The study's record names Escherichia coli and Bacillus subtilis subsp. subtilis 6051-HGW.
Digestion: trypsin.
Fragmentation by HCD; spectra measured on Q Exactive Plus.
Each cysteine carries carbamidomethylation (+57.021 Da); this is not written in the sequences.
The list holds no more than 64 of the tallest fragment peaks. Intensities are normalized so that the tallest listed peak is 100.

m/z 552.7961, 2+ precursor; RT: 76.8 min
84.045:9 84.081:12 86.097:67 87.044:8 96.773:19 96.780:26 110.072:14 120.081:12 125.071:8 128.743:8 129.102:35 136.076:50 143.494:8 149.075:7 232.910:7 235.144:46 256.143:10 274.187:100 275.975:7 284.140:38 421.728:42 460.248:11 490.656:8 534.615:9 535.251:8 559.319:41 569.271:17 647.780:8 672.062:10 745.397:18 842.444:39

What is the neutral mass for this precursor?
Evaluating 2 × (m/z − 1.00728) gives 1103.578 Da.

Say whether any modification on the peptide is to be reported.
Negative.

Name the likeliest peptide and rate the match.
VYPWVADVR
How sure: 99%

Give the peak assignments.
y2 274.187, y4 460.248, y5 559.319, y6 745.397, y7 842.444, y7^2+ 421.728, a2 235.144, int PW-CO 256.143, int PW 284.140, int PWVAD 569.271, Imm-Y 136.076

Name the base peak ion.
For m/z 274.187, the assignment is y2: the last 2 residues (VR), charge 1+.

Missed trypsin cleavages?
No missed cleavages.